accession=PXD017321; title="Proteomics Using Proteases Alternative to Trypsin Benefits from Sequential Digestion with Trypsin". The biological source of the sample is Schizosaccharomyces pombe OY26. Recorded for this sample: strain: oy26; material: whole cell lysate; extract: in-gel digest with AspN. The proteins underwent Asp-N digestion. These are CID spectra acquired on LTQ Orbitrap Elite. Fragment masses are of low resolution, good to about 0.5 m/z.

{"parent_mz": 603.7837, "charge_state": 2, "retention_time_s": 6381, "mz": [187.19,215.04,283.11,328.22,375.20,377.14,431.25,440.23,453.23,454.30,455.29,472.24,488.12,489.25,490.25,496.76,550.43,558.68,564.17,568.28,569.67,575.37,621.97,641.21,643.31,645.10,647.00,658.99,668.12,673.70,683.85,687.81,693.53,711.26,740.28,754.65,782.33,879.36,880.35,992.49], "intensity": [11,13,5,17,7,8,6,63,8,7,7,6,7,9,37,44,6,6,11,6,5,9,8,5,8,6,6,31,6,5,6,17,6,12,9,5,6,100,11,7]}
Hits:
1) DVLPAFFC(+57.02)HT, 99%
Modifications: carbamidomethylation on C8; Formula: C56H79N13O15S; Calculated mass: 1205.5539 Da; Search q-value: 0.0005; Source protein: Acetyl-CoA carboxylase (cut6, P78820); Protein's organism: Schizosaccharomyces pombe; Precursor neutral mass: 1205.553 Da; Order not fixed by the main ion series: D1-V2, F7-T10
Peak annotations: 879.36 -> y7 | 440.23 -> y7^2 | 496.76 -> y8^2 | 328.22 -> b3 | 215.04 -> b2 | 711.26 -> y5 | 187.19 -> a2 | 880.35 -> y7 M+1 | 564.17 -> y4 | 643.31 -> b6 | 992.49 -> y8 | 782.33 -> y6